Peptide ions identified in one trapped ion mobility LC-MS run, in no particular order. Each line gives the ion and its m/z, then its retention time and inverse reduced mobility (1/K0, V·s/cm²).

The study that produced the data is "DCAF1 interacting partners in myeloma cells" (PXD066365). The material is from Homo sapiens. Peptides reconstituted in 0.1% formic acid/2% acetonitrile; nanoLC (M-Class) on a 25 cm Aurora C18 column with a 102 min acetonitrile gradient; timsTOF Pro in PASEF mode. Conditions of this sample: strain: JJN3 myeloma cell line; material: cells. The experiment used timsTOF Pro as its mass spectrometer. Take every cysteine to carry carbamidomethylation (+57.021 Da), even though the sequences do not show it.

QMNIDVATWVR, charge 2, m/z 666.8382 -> 1/K0 0.939, RT 89.7 min
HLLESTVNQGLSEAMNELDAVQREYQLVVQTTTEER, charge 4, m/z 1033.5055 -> 1/K0 1.187, RT 117.1 min
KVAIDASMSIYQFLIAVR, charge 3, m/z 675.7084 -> 1/K0 0.920, RT 109.5 min
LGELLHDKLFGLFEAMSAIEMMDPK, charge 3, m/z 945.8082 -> 1/K0 1.014, RT 116.5 min
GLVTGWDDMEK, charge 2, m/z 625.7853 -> 1/K0 0.918, RT 63.2 min
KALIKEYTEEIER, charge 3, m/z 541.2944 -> 1/K0 0.807, RT 54.9 min
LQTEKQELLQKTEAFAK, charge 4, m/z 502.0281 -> 1/K0 0.820, RT 60.4 min
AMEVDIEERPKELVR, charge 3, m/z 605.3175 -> 1/K0 0.869, RT 61.1 min
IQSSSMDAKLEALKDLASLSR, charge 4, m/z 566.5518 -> 1/K0 0.874, RT 91.6 min
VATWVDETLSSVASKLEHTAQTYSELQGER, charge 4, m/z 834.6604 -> 1/K0 0.909, RT 110.8 min
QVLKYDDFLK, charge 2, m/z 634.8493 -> 1/K0 0.978, RT 70.7 min
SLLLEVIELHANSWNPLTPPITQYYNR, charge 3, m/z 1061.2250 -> 1/K0 1.073, RT 112.6 min
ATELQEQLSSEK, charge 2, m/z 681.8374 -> 1/K0 0.944, RT 48.6 min
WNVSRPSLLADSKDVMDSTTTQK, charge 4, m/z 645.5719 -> 1/K0 0.880, RT 78.3 min
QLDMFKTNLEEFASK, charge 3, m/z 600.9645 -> 1/K0 0.834, RT 89.4 min
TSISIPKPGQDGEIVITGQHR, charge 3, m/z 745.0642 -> 1/K0 0.988, RT 69.8 min
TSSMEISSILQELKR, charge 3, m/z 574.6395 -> 1/K0 0.830, RT 94.0 min
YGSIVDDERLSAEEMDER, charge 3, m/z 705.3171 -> 1/K0 0.855, RT 71.9 min
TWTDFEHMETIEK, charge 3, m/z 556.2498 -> 1/K0 0.852, RT 79.1 min
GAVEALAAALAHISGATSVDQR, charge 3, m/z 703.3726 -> 1/K0 0.990, RT 106.8 min
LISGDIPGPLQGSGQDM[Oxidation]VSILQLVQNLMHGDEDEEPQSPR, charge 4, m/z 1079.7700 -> 1/K0 1.149, RT 116.3 min
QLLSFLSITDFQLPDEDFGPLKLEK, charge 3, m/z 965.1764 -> 1/K0 1.037, RT 115.2 min
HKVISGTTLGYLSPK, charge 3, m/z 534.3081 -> 1/K0 0.856, RT 53.2 min
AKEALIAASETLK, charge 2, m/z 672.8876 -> 1/K0 0.959, RT 52.6 min
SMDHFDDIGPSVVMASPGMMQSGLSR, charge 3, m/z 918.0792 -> 1/K0 0.979, RT 96.4 min